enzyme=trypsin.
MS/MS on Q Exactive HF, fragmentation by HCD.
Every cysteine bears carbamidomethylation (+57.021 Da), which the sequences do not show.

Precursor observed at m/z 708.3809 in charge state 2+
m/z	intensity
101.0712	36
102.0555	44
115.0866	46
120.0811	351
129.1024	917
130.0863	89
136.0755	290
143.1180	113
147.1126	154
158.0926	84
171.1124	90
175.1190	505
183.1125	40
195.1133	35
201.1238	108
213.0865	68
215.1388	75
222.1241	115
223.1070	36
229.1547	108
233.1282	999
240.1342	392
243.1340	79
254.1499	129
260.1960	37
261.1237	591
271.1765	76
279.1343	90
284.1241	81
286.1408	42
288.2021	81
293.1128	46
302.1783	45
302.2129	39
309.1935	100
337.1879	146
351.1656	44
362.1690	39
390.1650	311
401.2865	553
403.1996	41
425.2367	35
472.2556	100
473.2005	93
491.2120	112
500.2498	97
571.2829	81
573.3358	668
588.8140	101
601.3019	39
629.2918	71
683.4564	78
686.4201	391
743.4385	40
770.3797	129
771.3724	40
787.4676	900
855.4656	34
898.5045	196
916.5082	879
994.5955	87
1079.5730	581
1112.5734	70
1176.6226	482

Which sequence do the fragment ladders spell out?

Charge 2+ and m/z 708.3809 put the neutral mass of the precursor at 1414.747 Da.

y ladder as read from the C-terminus, with water plus a proton (19.018) as the base:
y1 175.1190: +156.1012 = R
y2 288.2021: +113.0831 = L/I
y3 401.2865: +113.0844 = L/I
y5 573.3358: +172.0493 = a gap that may be D + G (this step gives no order)
y6 686.4201: +113.0843 = L/I
y7 787.4676: +101.0475 = T
y8 916.5082: +129.0406 = E
y9 1079.5730: +163.0648 = Y
y10 1176.6226: +97.0496 = P
From the final y ion to the full peptide (MH+): 239.13 = a stretch of undetermined residues

b ladder, read from the N-terminal end, beginning with a proton (1.007):
b ion 240.1342: +239.1269 = a stretch of undetermined residues
b ion 337.1879: +97.0537 = P
b ion 500.2498: +163.0619 = Y
b ion 629.2918: +129.0420 = E

Together the steps give <239.1269>PYETL<172.0493>LLR, with each open stretch written as its mass. Each L may be isoleucine.

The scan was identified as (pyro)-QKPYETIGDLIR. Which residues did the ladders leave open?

(pyro)-QK accounts for the 239.1269 gap (calc. 239.127).
GD accounts for the 172.0493 gap (calc. 172.048).
Calculated mass 1414.746 Da; observed 1414.747 Da.

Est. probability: 0.99
Fragment assignments:
233.1282 → int. PY-CO
787.4676 → y7
916.5082 → y8
573.3358 → y5
261.1237 → int. PY
1079.5730 → y9
401.2865 → y3
175.1190 → y1
1176.6226 → y10
240.1342 → b2
686.4201 → y6
390.1650 → int. PYE
136.0755 → imm. Y
898.5045 → y8-H2O
337.1879 → b3
222.1241 → b2-H2O
143.1180 → int. IG-CO
491.2120 → int. PYET
588.8140 → y10++
472.2556 → a4
309.1935 → a3
500.2498 → b4
171.1124 → int. IG
158.0926 → y1-NH3
288.2021 → y2
271.1765 → y2-NH3
215.1388 → int. TI
629.2918 → b5
293.1128 → int. YE
102.0555 → imm. E
286.1408 → int. IGD
601.3019 → a5
223.1070 → b2-NH3
101.0712 → imm. Q